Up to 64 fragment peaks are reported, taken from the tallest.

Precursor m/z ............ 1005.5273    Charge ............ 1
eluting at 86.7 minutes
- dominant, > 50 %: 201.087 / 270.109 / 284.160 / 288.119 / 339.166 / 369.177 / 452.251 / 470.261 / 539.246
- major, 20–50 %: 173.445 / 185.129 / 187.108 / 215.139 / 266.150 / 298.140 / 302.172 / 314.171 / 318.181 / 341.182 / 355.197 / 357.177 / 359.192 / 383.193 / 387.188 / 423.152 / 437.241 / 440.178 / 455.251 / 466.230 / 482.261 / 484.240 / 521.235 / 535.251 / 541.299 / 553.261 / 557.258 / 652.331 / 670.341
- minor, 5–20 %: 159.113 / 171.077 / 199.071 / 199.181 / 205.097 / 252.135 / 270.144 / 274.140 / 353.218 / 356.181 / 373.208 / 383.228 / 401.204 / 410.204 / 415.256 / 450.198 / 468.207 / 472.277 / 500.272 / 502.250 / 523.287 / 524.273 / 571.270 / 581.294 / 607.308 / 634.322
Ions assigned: 205.10 y1 +W, 318.18 y2 +I, 201.09 b2 +AE, 288.12 b3 +S, 387.19 b4 +V, 369.18 b4-H2O, 557.26 b6-H2O, 670.34 b7-H2O, 359.19 a4
Peptide call: AESVSTLIW
Conf.: 99%
PTMs: none
Calculated mass: 1004.5179 Da
Precursor mass error: +2.1 ppm
Matched intensity: 19%
Cleavages seen: 5 of 8
Species: Homo sapiens
Residues whose order the peaks leave open: A1-E2, S5-L7

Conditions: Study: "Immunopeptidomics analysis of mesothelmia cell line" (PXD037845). Species of origin: Homo sapiens. Measurement was carried out with no protease digestion. Acquisition was done on Orbitrap Fusion.